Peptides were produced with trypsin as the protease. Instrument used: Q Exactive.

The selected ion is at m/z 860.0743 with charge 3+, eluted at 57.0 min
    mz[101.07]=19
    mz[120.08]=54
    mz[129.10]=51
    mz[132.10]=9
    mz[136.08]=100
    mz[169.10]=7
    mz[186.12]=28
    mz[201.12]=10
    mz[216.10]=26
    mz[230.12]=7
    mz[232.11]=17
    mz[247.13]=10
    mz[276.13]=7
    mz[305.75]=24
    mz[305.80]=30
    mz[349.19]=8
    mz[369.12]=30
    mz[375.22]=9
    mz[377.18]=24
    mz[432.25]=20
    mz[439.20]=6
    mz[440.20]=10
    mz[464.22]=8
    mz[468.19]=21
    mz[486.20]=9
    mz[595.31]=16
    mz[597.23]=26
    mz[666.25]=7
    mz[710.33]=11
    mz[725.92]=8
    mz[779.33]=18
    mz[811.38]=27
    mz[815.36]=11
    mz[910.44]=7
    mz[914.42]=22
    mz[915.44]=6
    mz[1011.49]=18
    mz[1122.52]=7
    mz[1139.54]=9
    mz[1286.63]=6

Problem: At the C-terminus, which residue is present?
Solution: L/I (leucine or isoleucine).

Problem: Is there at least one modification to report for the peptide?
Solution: Yes. On the peptide: carbamidomethylation on C3.

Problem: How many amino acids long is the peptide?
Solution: 22 residues.

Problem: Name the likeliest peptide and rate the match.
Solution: EPC[Carbamidomethyl]VESLVSQYFQTVTDYGKDL - almost certain

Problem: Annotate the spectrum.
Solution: 101.07 [imm Q]; 120.08 [imm F]; 132.10 [y1]; 136.08 [imm Y]; 186.12 [int(GK)]; 201.12 [int(SL)]; 216.10 [int(SQ)]; 247.13 [y2]; 276.13 [int(FQ)]; 349.19 [int(YGK)]; 369.12 [b3-H2O]; 375.22 [y3]; 377.18 [int(FQT)]; 432.25 [y4]; 464.22 [int(DYGK)]; 468.19 [b4-H2O]; 486.20 [b4]; 595.31 [y5]; 597.23 [b5-H2O]; 710.33 [y6]; 811.38 [y7]; 815.36 [b7]; 910.44 [y8]; 914.42 [b8]; 1011.49 [y9]; 1122.52 [y10-NH3]; 1139.54 [y10]; 1286.63 [y11]